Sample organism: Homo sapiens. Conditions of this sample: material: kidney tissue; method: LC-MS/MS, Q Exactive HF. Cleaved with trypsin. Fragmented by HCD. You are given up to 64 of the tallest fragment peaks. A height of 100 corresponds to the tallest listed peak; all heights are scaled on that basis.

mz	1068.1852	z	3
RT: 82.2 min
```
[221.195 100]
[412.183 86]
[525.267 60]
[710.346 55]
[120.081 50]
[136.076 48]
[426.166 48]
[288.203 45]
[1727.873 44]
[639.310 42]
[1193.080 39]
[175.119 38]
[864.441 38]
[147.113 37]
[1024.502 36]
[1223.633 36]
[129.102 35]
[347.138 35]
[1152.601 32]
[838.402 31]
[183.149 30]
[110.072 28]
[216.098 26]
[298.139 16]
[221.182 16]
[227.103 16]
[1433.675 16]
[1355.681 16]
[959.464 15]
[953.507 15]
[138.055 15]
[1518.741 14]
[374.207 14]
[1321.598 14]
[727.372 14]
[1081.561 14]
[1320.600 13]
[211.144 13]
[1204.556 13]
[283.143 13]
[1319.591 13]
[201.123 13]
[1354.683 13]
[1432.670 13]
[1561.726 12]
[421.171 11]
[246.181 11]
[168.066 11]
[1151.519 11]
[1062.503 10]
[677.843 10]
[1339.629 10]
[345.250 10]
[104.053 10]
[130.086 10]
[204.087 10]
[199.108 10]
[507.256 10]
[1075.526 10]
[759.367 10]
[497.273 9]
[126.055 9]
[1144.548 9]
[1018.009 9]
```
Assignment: (carb)-EGANINAQSQNGFTPLYMAAQENHIDVVK
Reliability: 90%
PTMs: carbamylation on the N-terminus
Calculated mass: 3201.5149 Da
Precursor mass error: +5.9 ppm
Bond coverage: 10 of 28
Organism: Homo sapiens
Order not shown by the fragments: E1-T14, P15-L16, E22-D26
Fragment ions:
mz,ion
104.053,Imm-M
110.072,Imm-H
120.081,Imm-F
129.102,y1-H2O
130.086,y1-NH3
136.076,Imm-Y
147.113,y1
246.181,y2
345.250,y3
374.207,int. PLY
677.843,y12^2+
759.367,y13^2+
864.441,y15^2+
953.507,y8
1062.503,precursor-NH3^3+
1081.561,y9
1152.601,y10
1223.633,y11
1354.683,y12
1355.681,y12 isotope
1727.873,y15